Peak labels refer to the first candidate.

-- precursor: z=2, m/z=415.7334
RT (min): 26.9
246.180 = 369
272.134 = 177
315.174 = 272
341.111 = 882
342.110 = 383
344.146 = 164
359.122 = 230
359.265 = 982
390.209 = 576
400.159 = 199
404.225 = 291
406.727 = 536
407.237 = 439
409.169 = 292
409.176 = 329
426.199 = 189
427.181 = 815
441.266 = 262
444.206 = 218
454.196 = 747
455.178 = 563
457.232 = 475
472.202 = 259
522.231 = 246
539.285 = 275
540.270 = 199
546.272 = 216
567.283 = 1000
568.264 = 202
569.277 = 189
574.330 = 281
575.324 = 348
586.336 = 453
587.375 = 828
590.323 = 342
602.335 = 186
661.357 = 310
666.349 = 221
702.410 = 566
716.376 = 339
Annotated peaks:
246.180 → y(2) +VK
359.265 → y(3) +I
587.375 → y(5) +DI
702.410 → y(6) +D
359.122 → b(3) +QDD
472.202 → b(4) +I
341.111 → b(3)-18
454.196 → b(4)-18
455.178 → b(4)-17
567.283 → b(5)-18
568.264 → b(5)-17
666.349 → b(6)-18
444.206 → a(4)
406.727 → parent-18^2
344.146 → int. DDI
457.232 → int. DDII
Best match: QDDIIVK 99%
Formula: C36H63N9O13
Share of listed intensity explained: 52%
Source protein: Biopolymer transporter ExbD (CE91St7_22830, A0A076IW69)
Location: 54-60
Taxon: Phocaeicola dorei
Neutral mass: 829.452 Da
Order not fixed by the main ion series: V6-K7

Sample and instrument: Origin (species): Phocaeicola dorei CL02T00C15. Recorded for this sample: strain: CL02T00C15; medium: SAB+ broth. For digestion, trypsin was used. Spectra from timsTOF Pro.